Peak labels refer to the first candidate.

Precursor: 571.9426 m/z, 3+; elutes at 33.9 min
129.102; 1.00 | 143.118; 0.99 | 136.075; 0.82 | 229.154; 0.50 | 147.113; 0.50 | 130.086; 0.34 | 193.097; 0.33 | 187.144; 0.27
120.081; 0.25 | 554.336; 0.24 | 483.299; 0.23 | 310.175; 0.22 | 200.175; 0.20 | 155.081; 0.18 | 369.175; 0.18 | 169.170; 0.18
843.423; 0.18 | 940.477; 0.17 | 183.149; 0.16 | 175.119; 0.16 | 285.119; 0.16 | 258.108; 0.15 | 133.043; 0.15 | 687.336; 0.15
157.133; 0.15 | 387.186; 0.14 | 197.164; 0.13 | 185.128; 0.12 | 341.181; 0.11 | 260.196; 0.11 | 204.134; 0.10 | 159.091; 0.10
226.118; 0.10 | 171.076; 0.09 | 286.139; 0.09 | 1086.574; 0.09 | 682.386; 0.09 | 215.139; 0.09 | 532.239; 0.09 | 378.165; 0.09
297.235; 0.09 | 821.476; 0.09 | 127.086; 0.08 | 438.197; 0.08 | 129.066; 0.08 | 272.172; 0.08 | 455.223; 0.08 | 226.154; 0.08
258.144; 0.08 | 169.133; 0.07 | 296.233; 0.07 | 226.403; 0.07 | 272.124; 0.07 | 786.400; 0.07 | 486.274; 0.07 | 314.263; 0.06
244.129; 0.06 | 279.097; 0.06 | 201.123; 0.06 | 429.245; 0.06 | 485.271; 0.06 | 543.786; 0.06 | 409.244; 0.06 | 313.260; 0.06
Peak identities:
- 129.10: y_1-H2O
- 143.12: a_1
- 136.08: Y immonium
- 147.11: y_1
- 130.09: y_1-NH3
- 310.18: y_2
- 369.18: internal PGVD
- 843.42: y_7
- 940.48: y_8
- 133.04: C(cam) immonium
- 687.34: y_5
- 286.14: b_2
- 532.24: internal PGVDY
- 378.17: internal VDY
- 258.14: a_2
- 272.12: internal GVD
- 786.40: y_6
- 485.27: b_4
- 409.24: y_3
Rank 1: (cam)-LDKAC(cam)EPGVDYVYK - 0.70 or another sequence or form - 0.30

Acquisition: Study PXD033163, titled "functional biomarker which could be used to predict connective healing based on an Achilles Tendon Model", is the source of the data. In terms of species, the sample is from Homo sapiens. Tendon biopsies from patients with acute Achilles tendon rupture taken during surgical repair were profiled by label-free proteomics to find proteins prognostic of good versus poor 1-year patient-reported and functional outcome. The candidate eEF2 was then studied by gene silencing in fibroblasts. Sample conditions: material: Achilles tendon biopsy; clinical group: acute Achilles tendon rupture; method: C18 nanoLC, Q Exactive HF, data-dependent HCD. Cleavage enzyme: trypsin. Fragmentation method: HCD.